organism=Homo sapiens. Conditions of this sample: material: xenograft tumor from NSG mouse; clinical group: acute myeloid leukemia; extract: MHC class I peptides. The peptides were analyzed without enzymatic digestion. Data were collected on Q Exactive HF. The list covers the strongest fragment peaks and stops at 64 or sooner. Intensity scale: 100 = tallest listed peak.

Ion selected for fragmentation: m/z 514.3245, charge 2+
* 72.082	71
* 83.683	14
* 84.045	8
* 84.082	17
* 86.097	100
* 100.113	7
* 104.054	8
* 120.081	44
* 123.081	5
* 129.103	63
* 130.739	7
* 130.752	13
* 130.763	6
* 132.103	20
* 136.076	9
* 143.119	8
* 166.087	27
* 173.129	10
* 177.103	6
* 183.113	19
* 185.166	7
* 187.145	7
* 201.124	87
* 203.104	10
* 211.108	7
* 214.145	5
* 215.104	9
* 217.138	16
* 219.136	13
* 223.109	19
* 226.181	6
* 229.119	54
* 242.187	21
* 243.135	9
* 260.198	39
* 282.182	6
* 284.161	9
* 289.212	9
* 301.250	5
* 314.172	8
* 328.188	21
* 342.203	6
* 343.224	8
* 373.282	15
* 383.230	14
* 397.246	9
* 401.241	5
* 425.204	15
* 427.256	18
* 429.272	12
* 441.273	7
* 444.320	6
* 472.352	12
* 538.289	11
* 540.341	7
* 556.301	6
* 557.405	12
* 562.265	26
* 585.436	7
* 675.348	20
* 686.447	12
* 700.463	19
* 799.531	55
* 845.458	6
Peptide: EVVDLVLKL
ID confidence: 90%
PTMs: none | Chemical formula: C48H86N10O14 | Calculated monoisotopic mass: 1026.6325 Da | Error: +1.9 ppm | Matched intensity: 55% | Measured neutral mass: 1026.634 Da | Order not shown by the fragments: E1-V2
Annotation: 132.103 is y1 | 260.198 is y2 | 373.282 is y3 | 472.352 is y4 | 585.436 is y5 | 700.463 is y6 | 799.531 is y7 | 229.119 is b2 | 328.188 is b3 | 556.301 is b5 | 242.187 is y2-H2O | 211.108 is b2-H2O | 425.204 is b4-H2O | 538.289 is b5-H2O | 201.124 is a2 | 215.104 is int(VD) | 314.172 is int(VVD) | 427.256 is int(VVDL) | 441.273 is int(DLVL) | 72.082 is imm. V | 84.045 is imm. E-H2O | 84.082 is imm. K-NH3 | 86.097 is imm. L/I